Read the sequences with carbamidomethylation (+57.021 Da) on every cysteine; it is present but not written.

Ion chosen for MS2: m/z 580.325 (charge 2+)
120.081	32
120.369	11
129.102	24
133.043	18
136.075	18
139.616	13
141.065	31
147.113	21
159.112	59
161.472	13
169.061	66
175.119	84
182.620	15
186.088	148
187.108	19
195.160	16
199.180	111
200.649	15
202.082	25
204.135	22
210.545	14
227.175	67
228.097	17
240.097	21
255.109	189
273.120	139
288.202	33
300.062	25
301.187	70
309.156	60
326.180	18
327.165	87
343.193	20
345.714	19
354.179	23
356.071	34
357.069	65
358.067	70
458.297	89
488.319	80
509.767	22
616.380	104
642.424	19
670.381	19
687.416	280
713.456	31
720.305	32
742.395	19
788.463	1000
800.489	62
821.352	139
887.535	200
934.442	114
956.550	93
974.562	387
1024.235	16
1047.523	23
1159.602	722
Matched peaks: SV-CO internal (159.112); b2-NH3 (169.061); y1 (175.119); b2 (186.088); SV internal (187.108); II-CO internal (199.180); NS internal (202.082); II internal (227.175); b3-H2O (255.109); b3 (273.120); y2 (288.202); b4-H2O (354.179); y4 (488.319); y5 (616.380); y6-NH3 (670.381); y6 (687.416); y7 (788.463); y8 (887.535); y9-H2O (956.550); y9 (974.562)
Sequence: ANSVTAQSIIR - firm, 99%
Formula: C48H86N16O17
Monoisotopic mass: 1158.6357 Da
Bonds covered: 8 of 10
Protein's organism: Trichoplusia ni
Observed mass: 1158.635 Da
Order not shown by the fragments: A1-N2, S8-I9

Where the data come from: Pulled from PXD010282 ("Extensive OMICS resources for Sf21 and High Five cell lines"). Species listed for the study: Spodoptera frugiperda and Trichoplusia ni. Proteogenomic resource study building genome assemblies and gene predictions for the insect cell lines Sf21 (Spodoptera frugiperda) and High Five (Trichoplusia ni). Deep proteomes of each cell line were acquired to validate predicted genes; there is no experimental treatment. The protein sample was treated with trypsin for digestion. Note that fragments of known charge are reported as if singly charged.